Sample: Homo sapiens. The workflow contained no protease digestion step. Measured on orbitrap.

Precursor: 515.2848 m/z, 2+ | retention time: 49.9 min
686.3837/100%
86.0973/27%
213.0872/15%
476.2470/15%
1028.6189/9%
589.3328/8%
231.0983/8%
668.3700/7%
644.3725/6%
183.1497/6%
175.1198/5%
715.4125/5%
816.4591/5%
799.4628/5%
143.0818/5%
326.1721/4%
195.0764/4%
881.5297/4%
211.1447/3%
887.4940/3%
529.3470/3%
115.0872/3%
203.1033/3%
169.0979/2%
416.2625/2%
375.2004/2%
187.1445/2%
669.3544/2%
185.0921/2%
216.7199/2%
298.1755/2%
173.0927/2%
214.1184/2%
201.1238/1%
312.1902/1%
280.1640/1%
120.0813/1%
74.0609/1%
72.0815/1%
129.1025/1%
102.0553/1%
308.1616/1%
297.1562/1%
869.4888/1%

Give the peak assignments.
175.12 is y1 +R, 416.26 is y4 +ALG, 529.35 is y5 +L, 644.37 is y6 +D, 715.41 is y7 +A, 816.46 is y8 +T, 887.49 is y9 +A, 143.08 is b2 +AA, 214.12 is b3 +A, 869.49 is y9-18, 297.16 is b4-18, 115.09 is a2, 74.06 is imm(T), 86.10 is imm(L/I)

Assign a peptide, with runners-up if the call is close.
- AAATADLALGR | highly likely

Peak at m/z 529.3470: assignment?
That peak, m/z 529.3470, is y5: the last 5 residues (LALGR), charge 1+.

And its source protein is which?
Laminin subunit beta-2 (LAMB2, P55268), residues 1445 to 1455.

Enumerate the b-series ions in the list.
b2 and b3.